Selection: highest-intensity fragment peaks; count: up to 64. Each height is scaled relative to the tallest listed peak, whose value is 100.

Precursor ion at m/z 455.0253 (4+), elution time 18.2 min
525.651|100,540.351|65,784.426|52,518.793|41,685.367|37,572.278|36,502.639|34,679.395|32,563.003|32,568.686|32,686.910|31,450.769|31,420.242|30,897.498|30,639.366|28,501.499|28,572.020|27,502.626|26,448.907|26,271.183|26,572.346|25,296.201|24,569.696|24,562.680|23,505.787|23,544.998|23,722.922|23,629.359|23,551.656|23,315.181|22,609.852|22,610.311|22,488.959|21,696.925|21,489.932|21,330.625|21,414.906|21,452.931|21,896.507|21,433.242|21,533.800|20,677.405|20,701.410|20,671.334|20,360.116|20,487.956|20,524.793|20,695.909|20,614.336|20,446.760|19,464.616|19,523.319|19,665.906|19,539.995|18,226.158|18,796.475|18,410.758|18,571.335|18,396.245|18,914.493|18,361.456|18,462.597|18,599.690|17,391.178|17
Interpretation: NKAILHLGKDRDVPKL
Match probability: 0.90
Modified residues: none; Molecular formula: C81H141N25O22; Mass error: +2.1 ppm; Matched intensity: 22%; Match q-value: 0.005; Residues the ladder does not order: N1-K2, A3-I4, L7-R11, D12-L16
Interpreted peaks:
571.335,y5
639.366,y11++
695.909,y12++
525.651,y14+++
540.351,b5
677.405,b6
505.787,y9-NH3++
686.910,y12-H2O++
523.319,b5-NH3
450.769,precursor-NH3++++

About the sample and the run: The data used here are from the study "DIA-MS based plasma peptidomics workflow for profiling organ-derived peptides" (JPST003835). Sample species: Mus musculus. The study builds a DIA-MS peptidomics workflow for mouse plasma, using organ-derived peptides to make empirical spectral libraries. Peptide extracts from plasma and eleven organs were acquired by DDA and DIA, used to build libraries, and then applied to plasma DIA data. Experimental condition: material: liver; extract: endogenous peptide extract. No protease was added before measurement. Which instrument? timsTOF HT.